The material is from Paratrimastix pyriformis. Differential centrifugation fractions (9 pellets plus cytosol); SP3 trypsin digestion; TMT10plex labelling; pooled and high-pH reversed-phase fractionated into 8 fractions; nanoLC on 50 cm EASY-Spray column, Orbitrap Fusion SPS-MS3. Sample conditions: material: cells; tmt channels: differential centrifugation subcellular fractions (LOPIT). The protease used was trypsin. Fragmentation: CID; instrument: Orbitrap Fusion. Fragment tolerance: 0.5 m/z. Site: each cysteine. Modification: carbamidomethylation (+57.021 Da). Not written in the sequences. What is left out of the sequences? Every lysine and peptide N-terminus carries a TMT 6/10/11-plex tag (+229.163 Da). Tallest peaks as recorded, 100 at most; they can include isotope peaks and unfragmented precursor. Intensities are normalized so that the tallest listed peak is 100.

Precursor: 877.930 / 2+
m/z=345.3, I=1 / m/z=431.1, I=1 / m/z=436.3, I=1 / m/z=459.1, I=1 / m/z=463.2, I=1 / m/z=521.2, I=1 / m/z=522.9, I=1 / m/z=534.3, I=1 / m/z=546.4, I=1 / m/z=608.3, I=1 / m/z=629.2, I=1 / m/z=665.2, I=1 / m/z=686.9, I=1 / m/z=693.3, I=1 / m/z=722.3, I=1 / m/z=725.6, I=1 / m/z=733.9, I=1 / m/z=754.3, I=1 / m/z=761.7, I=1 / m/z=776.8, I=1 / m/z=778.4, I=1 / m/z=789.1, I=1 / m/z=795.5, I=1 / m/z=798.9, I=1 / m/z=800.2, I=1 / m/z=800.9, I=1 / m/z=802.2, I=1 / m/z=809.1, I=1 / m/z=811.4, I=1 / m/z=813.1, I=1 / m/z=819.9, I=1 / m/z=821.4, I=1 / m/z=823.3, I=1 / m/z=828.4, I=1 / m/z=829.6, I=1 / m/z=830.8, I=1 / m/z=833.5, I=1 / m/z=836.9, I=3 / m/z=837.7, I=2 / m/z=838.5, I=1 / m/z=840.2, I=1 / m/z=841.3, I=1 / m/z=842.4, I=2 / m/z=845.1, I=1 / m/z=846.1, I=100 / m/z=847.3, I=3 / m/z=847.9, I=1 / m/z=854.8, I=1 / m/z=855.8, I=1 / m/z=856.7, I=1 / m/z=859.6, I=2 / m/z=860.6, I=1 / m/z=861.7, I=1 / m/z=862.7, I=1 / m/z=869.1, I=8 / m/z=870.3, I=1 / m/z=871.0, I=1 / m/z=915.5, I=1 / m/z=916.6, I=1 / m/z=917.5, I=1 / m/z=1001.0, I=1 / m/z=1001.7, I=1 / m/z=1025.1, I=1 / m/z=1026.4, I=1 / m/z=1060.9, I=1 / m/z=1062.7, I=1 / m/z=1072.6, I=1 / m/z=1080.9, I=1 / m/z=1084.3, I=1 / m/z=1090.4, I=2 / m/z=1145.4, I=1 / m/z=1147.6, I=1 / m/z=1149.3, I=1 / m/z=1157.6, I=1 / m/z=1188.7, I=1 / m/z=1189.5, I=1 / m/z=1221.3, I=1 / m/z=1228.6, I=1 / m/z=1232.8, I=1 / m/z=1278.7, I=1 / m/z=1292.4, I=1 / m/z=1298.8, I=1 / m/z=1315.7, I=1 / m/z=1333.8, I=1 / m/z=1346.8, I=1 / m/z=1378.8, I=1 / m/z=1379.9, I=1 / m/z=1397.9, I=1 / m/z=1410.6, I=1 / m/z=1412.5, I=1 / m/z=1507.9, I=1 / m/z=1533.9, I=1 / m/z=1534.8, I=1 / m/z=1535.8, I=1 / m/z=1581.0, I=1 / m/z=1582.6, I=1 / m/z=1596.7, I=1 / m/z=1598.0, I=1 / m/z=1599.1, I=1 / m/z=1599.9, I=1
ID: DNSM(+15.99)FSYMASK
Confidence: fairly high, 90%
Modified residues: oxidation on M4
Theoretical neutral mass: 1753.8421 Da
Matched intensity: 4%
Protein's organism: Paratrimastix pyriformis
Precursor neutral mass: 1753.845 Da
Order not shown by the fragments: D1-K11
Ions assigned: parent-H2O++ at 869.1